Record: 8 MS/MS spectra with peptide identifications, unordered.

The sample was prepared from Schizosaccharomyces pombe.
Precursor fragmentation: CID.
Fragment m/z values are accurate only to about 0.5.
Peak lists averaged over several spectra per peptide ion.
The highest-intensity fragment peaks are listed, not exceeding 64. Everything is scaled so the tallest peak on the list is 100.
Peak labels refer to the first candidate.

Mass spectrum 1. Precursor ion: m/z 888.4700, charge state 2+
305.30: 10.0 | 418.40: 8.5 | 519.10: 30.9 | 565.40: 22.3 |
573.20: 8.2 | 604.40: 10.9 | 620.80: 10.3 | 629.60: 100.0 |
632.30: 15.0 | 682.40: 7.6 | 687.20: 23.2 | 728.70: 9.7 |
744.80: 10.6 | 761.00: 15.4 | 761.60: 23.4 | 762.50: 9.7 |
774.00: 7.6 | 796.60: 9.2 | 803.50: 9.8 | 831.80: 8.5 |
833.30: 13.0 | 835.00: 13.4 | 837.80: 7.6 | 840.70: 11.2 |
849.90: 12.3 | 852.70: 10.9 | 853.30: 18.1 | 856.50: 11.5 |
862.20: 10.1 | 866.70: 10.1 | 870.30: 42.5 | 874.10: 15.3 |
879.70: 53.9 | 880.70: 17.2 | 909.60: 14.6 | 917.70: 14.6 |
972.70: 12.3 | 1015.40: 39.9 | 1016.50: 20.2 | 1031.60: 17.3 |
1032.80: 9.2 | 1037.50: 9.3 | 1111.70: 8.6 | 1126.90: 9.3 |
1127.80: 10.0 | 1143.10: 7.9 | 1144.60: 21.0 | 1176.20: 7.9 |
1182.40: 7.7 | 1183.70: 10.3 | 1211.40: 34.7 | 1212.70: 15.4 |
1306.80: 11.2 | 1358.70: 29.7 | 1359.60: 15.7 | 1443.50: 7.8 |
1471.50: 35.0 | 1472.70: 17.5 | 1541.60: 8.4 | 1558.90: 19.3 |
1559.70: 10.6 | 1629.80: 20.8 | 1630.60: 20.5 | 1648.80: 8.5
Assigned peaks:
| m/z | ion |
|---|---|
| 305.30 | y3 |
| 418.40 | y4 |
| 565.40 | y5 |
| 761.60 | y7 |
| 917.70 | y8 |
| 1031.60 | y9 |
| 1144.60 | y10 |
| 629.60 | y11++ |
| 687.20 | y12++ |
| 519.10 | b4 |
| 632.30 | b5 |
| 1015.40 | b8 |
| 1211.40 | b10 |
| 1358.70 | b11 |
| 1471.50 | b12 |
| 1558.90 | b13 |
| 1629.80 | b14 |
| 1541.60 | b13-NH3 |
| 879.70 | parent-H2O++ |
| 762.50 | y7 13C |
| 1016.50 | b8 13C |
| 1359.60 | b11 13C |
| 1472.70 | b12 13C |
First choice: Q(pyro)YEDILNRPVFLSAK (0.99)

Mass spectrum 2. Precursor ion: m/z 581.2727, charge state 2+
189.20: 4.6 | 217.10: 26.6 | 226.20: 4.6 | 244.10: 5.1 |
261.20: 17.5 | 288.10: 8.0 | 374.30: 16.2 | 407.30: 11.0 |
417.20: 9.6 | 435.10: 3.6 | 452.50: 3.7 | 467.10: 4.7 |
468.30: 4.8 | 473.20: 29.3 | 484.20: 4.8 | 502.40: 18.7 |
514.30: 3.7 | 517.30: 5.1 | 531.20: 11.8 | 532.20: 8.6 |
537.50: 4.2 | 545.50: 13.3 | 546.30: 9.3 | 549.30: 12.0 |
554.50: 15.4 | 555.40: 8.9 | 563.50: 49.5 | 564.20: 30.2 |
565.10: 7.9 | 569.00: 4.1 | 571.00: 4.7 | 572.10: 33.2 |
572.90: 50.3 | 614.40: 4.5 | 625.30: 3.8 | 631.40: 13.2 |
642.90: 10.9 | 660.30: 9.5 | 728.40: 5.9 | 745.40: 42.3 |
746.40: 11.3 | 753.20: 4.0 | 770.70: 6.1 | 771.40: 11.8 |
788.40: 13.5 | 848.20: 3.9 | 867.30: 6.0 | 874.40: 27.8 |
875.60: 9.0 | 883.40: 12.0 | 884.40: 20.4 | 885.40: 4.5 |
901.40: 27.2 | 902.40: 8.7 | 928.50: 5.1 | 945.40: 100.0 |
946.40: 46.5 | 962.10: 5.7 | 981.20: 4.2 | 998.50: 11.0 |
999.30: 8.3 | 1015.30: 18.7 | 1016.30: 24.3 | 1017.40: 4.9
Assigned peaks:
| m/z | ion |
|---|---|
| 261.20 | y2 |
| 374.30 | y3 |
| 502.40 | y4 |
| 631.40 | y5 |
| 745.40 | y6 |
| 874.40 | y7 |
| 945.40 | y8 |
| 473.20 | y8++ |
| 217.10 | b2 |
| 288.10 | b3 |
| 417.20 | b4 |
| 531.20 | b5 |
| 660.30 | b6 |
| 788.40 | b7 |
| 901.40 | b8 |
| 1015.30 | b9 |
| 244.10 | y2-NH3 |
| 614.40 | y5-NH3 |
| 728.40 | y6-NH3 |
| 928.50 | y8-NH3 |
| 514.30 | b5-NH3 |
| 883.40 | b8-H2O |
| 884.40 | b8-NH3 |
| 998.50 | b9-NH3 |
| 189.20 | a2 |
| 572.10 | parent-H2O++ |
| 746.40 | y6 13C |
| 875.60 | y7 13C |
| 885.40 | b8-NH3 13C |
| 902.40 | b8 13C |
| 946.40 | y8 13C |
First choice: SEAENEQLNK (0.99)

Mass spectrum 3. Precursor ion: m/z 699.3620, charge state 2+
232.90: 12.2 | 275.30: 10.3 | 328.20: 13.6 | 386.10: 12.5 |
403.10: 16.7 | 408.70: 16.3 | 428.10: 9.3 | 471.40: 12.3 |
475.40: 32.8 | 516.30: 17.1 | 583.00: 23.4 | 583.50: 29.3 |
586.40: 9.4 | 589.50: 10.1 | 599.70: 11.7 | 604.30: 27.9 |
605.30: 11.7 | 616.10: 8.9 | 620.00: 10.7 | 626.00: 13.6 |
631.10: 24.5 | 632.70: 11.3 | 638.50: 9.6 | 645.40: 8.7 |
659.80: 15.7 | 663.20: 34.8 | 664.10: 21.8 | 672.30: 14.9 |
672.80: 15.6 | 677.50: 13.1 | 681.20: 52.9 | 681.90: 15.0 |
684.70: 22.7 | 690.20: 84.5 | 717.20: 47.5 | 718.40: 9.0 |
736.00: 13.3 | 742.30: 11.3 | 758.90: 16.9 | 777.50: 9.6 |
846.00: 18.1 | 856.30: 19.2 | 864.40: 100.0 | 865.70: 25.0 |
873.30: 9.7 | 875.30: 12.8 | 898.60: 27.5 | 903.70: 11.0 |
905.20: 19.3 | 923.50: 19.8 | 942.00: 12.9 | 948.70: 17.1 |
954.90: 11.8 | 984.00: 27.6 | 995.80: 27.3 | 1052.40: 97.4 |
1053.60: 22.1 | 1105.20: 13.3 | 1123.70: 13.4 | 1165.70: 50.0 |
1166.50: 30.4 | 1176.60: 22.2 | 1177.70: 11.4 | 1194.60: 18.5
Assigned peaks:
| m/z | ion |
|---|---|
| 275.30 | y3 |
| 475.40 | y5 |
| 604.30 | y6 |
| 717.20 | y7 |
| 864.40 | y8 |
| 1052.40 | y10 |
| 1165.70 | y11 |
| 583.50 | y11++ |
| 232.90 | b2 |
| 403.10 | b4 |
| 681.20 | b6 |
| 923.50 | b8 |
| 1123.70 | b10 |
| 1194.60 | b11 |
| 328.20 | b3-H2O |
| 516.30 | b5-H2O |
| 663.20 | b6-H2O |
| 1176.60 | b11-H2O |
| 690.20 | parent-H2O++ |
| 605.30 | y6 13C |
| 1053.60 | y10 13C |
| 1166.50 | y11 13C |
| 1177.70 | b11-H2O 13C |
First choice: MTIGMFIESLAGK (0.99)

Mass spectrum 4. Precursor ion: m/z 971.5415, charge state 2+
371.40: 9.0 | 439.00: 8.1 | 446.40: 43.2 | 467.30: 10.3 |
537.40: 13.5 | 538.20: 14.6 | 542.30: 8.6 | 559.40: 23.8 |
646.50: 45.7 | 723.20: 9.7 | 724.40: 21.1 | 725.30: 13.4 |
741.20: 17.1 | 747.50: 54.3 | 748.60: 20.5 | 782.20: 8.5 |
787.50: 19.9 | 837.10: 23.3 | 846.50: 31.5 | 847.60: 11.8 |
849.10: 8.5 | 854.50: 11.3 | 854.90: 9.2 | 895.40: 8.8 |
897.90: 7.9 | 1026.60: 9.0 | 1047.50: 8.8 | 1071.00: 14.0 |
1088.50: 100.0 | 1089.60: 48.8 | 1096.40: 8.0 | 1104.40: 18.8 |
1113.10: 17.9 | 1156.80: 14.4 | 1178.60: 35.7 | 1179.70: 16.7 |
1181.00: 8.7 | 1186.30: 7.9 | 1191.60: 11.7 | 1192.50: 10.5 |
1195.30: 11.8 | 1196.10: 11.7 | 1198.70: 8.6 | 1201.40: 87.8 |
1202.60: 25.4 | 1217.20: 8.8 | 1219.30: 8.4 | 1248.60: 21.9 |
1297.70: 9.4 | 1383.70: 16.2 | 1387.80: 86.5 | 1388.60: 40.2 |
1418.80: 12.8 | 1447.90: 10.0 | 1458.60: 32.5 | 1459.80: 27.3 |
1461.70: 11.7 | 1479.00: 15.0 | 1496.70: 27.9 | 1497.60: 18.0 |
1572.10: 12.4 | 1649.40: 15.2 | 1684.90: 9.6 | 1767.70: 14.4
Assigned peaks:
| m/z | ion |
|---|---|
| 446.40 | y4 |
| 559.40 | y5 |
| 646.50 | y6 |
| 747.50 | y7 |
| 846.50 | y8 |
| 1088.50 | y10 |
| 1201.40 | y11 |
| 1387.80 | y12 |
| 1458.60 | y13 |
| 1572.10 | y14 |
| 1684.90 | y15 |
| 741.20 | b6 |
| 854.50 | b7 |
| 1096.40 | b9 |
| 1383.70 | b12 |
| 1496.70 | b13 |
| 542.30 | y5-NH3 |
| 467.30 | b4-NH3 |
| 537.40 | b5-H2O |
| 538.20 | b5-NH3 |
| 723.20 | b6-H2O |
| 724.40 | b6-NH3 |
| 1178.60 | b10-NH3 |
| 748.60 | y7 13C |
| 847.60 | y8 13C |
| 1089.60 | y10 13C |
| 1179.70 | b10-NH3 13C |
| 1202.60 | y11 13C |
| 1497.60 | b13 13C |
First choice: QELLAWINQVTSLGLTR (0.99)

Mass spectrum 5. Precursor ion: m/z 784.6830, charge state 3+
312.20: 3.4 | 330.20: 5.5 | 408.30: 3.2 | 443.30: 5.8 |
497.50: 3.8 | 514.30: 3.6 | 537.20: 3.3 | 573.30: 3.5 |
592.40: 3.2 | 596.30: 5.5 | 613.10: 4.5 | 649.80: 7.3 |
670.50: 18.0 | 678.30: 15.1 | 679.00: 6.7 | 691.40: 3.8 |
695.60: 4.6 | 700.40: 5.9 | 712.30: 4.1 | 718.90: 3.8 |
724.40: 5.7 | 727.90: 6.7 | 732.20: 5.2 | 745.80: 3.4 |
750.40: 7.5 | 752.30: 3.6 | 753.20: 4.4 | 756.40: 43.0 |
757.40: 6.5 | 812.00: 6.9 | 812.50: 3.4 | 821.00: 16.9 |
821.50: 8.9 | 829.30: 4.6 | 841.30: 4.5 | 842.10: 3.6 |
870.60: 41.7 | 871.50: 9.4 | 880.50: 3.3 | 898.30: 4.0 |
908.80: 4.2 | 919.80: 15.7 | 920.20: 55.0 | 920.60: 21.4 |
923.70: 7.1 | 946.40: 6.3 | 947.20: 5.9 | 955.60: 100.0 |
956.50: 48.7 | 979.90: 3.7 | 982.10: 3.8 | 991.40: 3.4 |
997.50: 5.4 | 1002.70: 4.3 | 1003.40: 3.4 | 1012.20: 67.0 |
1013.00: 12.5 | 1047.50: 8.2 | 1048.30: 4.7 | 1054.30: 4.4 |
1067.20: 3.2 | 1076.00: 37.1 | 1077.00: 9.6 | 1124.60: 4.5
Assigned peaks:
| m/z | ion |
|---|---|
| 537.20 | y5 |
| 700.40 | y6 |
| 829.30 | y7 |
| 649.80 | y11++ |
| 678.30 | y12++ |
| 727.90 | y13++ |
| 756.40 | y14++ |
| 821.00 | y15++ |
| 870.60 | y16++ |
| 920.20 | y17++ |
| 955.60 | y18++ |
| 1012.20 | y19++ |
| 1047.50 | y20++ |
| 1076.00 | y21++ |
| 330.20 | b4 |
| 443.30 | b5 |
| 514.30 | b6 |
| 712.30 | b8 |
| 841.30 | b9 |
| 997.50 | b11 |
| 982.10 | b19++ |
| 312.20 | b4-H2O |
| 596.30 | b7-NH3 |
| 880.50 | b10-H2O |
First choice: NSGAIAVVEGVGDHGC(cam)EYM(ox)TGGR (0.99)

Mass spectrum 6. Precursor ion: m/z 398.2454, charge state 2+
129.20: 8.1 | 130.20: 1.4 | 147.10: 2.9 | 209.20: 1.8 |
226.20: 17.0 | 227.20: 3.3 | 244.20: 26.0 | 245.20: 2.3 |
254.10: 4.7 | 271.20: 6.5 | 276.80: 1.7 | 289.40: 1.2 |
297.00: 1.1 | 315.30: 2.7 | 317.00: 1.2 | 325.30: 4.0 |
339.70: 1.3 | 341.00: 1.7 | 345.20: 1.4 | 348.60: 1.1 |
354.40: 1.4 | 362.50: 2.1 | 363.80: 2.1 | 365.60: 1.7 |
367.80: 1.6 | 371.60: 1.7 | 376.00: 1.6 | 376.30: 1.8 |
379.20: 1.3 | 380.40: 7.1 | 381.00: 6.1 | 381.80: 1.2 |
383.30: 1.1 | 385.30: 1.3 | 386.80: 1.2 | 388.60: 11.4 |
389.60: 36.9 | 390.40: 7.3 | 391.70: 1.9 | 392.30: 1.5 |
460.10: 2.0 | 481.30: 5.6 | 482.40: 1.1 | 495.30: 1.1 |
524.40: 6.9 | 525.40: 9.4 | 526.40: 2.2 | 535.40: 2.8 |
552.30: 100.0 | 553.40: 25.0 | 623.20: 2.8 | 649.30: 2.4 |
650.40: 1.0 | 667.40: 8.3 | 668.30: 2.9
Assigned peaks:
| m/z | ion |
|---|---|
| 147.10 | y1 |
| 244.20 | y2 |
| 315.30 | y3 |
| 525.40 | y5 |
| 271.20 | b2 |
| 481.30 | b4 |
| 552.30 | b5 |
| 649.30 | b6 |
| 129.20 | y1-H2O |
| 226.20 | y2-H2O |
| 254.10 | b2-NH3 |
| 535.40 | b5-NH3 |
| 524.40 | a5 |
| 389.60 | parent-H2O++ |
| 482.40 | b4 13C |
| 526.40 | y5 13C |
| 553.40 | b5 13C |
| 650.40 | b6 13C |
First choice: NRPLAPK (0.99)

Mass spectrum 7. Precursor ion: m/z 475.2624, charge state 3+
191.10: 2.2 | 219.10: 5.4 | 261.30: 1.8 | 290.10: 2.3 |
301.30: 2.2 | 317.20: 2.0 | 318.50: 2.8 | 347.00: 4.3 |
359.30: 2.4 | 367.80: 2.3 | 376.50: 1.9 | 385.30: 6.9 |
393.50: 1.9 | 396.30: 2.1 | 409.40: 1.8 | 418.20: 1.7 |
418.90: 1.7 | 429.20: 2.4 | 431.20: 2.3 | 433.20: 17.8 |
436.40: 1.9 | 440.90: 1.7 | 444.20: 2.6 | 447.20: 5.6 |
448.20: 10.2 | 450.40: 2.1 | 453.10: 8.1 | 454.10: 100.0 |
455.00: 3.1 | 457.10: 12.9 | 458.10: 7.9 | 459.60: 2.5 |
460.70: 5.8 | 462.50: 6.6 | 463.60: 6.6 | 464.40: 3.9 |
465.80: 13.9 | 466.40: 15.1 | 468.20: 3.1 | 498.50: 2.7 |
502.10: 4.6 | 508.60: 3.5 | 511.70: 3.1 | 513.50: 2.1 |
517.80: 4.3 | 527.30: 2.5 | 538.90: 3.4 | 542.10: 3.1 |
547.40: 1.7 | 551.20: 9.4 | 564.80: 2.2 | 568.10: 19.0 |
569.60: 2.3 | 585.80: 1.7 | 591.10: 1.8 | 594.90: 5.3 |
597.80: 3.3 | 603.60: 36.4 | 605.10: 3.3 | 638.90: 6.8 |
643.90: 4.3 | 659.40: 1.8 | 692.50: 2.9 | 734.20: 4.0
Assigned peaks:
| m/z | ion |
|---|---|
| 385.30 | y3 |
| 692.50 | y6 |
| 453.10 | y8++ |
| 568.10 | y10++ |
| 603.60 | y11++ |
| 219.10 | b2 |
| 290.10 | b3 |
| 191.10 | a2 |
First choice: M(ox)AATELVGHIPLR (0.99)

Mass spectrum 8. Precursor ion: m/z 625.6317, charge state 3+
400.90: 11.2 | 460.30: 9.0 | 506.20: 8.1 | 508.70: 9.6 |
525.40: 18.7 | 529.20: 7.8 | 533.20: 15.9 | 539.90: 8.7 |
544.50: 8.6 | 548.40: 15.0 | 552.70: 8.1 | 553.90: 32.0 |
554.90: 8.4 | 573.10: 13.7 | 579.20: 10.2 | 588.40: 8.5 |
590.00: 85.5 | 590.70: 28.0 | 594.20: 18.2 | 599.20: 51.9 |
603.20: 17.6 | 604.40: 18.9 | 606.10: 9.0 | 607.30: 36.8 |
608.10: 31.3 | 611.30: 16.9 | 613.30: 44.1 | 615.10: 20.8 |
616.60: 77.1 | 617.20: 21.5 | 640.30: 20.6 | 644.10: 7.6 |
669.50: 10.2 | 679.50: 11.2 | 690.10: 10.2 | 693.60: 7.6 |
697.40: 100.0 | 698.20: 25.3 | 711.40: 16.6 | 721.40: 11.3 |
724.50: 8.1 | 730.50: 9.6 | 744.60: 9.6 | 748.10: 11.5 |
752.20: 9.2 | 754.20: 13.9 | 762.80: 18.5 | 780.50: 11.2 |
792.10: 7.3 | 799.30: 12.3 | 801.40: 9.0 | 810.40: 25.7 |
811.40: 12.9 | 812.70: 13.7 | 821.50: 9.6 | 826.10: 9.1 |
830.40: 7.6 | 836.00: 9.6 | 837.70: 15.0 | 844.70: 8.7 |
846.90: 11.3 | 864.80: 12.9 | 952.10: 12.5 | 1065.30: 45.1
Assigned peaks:
| m/z | ion |
|---|---|
| 525.40 | y5 |
| 640.30 | y6 |
| 697.40 | y7 |
| 548.40 | y11++ |
| 780.50 | b7 |
| 1065.30 | b10 |
| 533.20 | b10++ |
| 590.00 | b11++ |
| 748.10 | b15++ |
| 821.50 | b16++ |
| 810.40 | y8 or y15++ |
First choice: SPADYVFGDIIGDGSFSK (0.90)